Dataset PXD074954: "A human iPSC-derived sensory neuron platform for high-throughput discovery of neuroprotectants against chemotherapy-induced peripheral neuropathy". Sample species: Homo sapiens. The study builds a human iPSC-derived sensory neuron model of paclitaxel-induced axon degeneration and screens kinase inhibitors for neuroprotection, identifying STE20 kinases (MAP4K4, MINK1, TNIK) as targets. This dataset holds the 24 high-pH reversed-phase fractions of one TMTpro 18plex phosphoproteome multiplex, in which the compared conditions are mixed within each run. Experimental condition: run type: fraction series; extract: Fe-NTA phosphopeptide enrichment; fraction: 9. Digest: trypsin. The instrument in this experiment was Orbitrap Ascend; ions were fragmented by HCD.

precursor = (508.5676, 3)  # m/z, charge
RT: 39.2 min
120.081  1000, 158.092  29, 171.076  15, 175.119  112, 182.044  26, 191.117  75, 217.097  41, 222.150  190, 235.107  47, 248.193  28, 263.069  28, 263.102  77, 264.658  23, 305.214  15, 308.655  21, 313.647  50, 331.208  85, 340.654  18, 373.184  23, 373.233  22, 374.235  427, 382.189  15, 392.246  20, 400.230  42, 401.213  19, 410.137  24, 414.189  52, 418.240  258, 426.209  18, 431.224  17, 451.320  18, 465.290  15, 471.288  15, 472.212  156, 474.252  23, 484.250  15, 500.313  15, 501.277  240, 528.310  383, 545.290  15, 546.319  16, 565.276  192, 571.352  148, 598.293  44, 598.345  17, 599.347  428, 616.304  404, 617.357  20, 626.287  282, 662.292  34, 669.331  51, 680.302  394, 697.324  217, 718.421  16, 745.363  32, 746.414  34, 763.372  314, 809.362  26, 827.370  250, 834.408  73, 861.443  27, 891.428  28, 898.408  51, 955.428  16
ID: [TMTpro]-S[Phospho]PGAFDM[Oxidation]SGVR
Posterior probability: 99%
Not ruled out: none in contention
Modified residues: a TMTpro tag on the N-terminus, phosphorylation on S1 and oxidation on M7
Formula: C55[13C]7H100N15[15N]2O23PS
Precursor mass error: -0.1 ppm
Cleavages seen: 9 of 10
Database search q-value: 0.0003
Source protein: Epsin-1 (EPN1, Q9Y6I3)
Location: 435-445
Taxon: Homo sapiens
Measured neutral mass: 1522.681 Da
Residues the ladder does not order: G9-V10
Fragment annotation: 120.081 -> immonium F | 158.092 -> y1-NH3 | 175.119 -> y1 | 235.107 -> internal-FD-CO | 263.069 -> internal-DM[Oxidation] | 263.102 -> internal-FD | 305.214 -> cleaved tag | 308.655 -> y6-CH4SO^2 | 331.208 -> y3 | 340.654 -> y6^2 | 373.184 -> internal-PGAF | 382.189 -> y7-CH4SO^2 | 400.230 -> y4-H2O | 401.213 -> y4-NH3 | 410.137 -> internal-FDM[Oxidation] | 414.189 -> y7^2 | 418.240 -> y4 | 471.288 -> b2-H3PO4 | 472.212 -> b1 | 501.277 -> y5-CH4SO | 528.310 -> b3-H3PO4 | 565.276 -> y5 | 598.293 -> a3 | 599.347 -> b4-H3PO4 | 616.304 -> y6-CH4SO | 626.287 -> b3 | 662.292 -> y6-H2O | 669.331 -> a4 | 680.302 -> y6 | 697.324 -> b4 | 746.414 -> b5-H3PO4 | 763.372 -> y7-CH4SO | 809.362 -> y7-H2O | 827.370 -> y7 | 834.408 -> y8-CH4SO | 861.443 -> b6-H3PO4 | 891.428 -> y9-CH4SO | 898.408 -> y8 | 955.428 -> y9